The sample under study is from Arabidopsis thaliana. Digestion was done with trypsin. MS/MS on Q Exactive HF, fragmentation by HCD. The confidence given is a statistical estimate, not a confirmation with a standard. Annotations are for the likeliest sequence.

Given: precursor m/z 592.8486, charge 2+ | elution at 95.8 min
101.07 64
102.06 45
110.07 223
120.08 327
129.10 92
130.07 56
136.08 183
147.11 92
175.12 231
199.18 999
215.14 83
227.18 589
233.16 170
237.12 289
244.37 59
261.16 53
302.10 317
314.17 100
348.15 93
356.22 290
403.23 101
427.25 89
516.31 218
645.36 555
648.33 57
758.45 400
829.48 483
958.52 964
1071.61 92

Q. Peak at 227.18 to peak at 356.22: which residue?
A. Measured gap 129.04 versus residue mass 129.04: a match to glutamate (E).

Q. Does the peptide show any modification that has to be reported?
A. No, nothing to report.

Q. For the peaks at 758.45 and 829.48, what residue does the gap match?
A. The step is 71.03; alanine (A) has residue mass 71.04 and matches it.

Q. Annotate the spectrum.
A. 175.12 is y1, 403.23 is y3, 516.31 is y4, 645.36 is y5, 758.45 is y6, 829.48 is y7, 958.52 is y8, 1071.61 is y9, 227.18 is b2, 356.22 is b3, 427.25 is b4, 314.17 is y5-H2O++, 199.18 is a2, 102.06 is E immonium

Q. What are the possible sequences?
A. LLEAIELIDR
P(correct): 99%